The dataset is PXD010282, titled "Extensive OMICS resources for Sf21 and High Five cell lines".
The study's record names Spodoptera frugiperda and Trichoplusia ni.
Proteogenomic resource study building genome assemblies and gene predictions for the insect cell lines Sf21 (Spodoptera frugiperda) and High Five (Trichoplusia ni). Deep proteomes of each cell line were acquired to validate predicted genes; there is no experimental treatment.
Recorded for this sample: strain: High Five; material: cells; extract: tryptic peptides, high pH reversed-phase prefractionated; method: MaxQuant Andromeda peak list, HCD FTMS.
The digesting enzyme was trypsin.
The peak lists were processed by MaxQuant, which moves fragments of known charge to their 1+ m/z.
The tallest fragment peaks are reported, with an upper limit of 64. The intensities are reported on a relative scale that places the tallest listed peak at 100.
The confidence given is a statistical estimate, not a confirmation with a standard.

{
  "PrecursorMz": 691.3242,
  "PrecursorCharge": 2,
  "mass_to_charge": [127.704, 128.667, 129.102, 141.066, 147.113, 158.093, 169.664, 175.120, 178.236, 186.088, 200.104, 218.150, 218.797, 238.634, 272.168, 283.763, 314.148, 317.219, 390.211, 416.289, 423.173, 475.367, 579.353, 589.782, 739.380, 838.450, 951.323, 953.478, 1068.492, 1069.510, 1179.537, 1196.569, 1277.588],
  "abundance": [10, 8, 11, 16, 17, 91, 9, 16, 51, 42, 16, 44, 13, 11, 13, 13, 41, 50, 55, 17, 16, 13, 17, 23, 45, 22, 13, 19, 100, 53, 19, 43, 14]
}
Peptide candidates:
1) NAQDDVC(+57.02)YVVAK 99%
PTMs: carbamidomethylation on C7
Formula: C58H92N16O21S
Theoretical neutral mass: 1380.6344 Da
Bond coverage: 10 of 11
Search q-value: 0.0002
Order taken from the database: N1-A2
Peak assignments: y1-H2O = 129.102, y1 = 147.113, a2 = 158.093, b2 = 186.088, int AQ = 200.104, y2 = 218.150, b3 = 314.148, y3 = 317.219, y4 = 416.289, int VC(+57.02)Y = 423.173, y5 = 579.353, y10-H2O²⁺ = 589.782, y6 = 739.380, y7 = 838.450, y8 = 953.478, y9 = 1068.492, y10-NH3 = 1179.537, y10 = 1196.569